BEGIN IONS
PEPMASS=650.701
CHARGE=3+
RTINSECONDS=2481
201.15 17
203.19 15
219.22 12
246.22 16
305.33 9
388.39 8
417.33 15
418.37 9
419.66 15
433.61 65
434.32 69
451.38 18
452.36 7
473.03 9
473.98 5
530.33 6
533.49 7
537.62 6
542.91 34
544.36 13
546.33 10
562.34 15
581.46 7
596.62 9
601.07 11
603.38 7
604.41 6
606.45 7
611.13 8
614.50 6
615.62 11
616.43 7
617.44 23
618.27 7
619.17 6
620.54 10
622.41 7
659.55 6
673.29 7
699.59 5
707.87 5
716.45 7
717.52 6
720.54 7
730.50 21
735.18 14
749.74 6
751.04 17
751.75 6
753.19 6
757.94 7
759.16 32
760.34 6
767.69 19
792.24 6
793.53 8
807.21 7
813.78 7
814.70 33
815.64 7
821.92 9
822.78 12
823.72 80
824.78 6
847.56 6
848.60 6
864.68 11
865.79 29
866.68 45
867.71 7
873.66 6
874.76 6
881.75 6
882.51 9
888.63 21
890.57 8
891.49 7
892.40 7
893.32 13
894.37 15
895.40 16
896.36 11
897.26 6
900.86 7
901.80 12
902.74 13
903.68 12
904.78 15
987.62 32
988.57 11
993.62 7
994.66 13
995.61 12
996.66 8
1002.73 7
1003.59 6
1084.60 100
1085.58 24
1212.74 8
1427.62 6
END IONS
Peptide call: [iTRAQ8plex]-EK[iTRAQ8plex]PPC[Carbamidomethyl]LAELER, probability 0.99
Mods: an iTRAQ 8-plex tag on the N-terminus, an iTRAQ 8-plex tag on K2 and carbamidomethylation on C5 | Formula: C71[13C]14H144N22[15N]2O25S | Monoisotopic mass: 1949.0866 Da | Share of listed intensity explained: 46% | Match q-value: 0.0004 | Neutral mass: 1949.081 Da | Residues whose order the peaks leave open: none
Fragment matches: 417.33 (y3) | 433.61 (b2++) | 434.32 (b1) | 542.91 (y9++) | 546.33 (y4) | 611.13 (b5++) | 617.44 (y5) | 618.27 (y5 isotope) | 730.50 (y6) | 759.16 (y10++) | 767.69 (b8++) | 823.72 (b9++) | 848.60 (b2-H2O) | 866.68 (b2) | 867.71 (b2 isotope) | 888.63 (b10++) | 890.57 (y7) | 987.62 (y8) | 988.57 (y8 isotope) | 1084.60 (y9) | 1085.58 (y9 isotope)

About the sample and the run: The sample under study is from Rattus rattus. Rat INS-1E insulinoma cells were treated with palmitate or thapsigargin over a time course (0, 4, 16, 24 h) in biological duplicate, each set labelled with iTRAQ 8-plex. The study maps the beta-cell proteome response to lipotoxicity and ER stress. Conditions of this sample: material: INS-1E insulinoma cells; strain: INS-1E. The proteins were cleaved with trypsin. Spectra from LTQ Orbitrap Velos, fragmentation method CID. Low-resolution MS/MS; allow 0.5 m/z on fragment masses.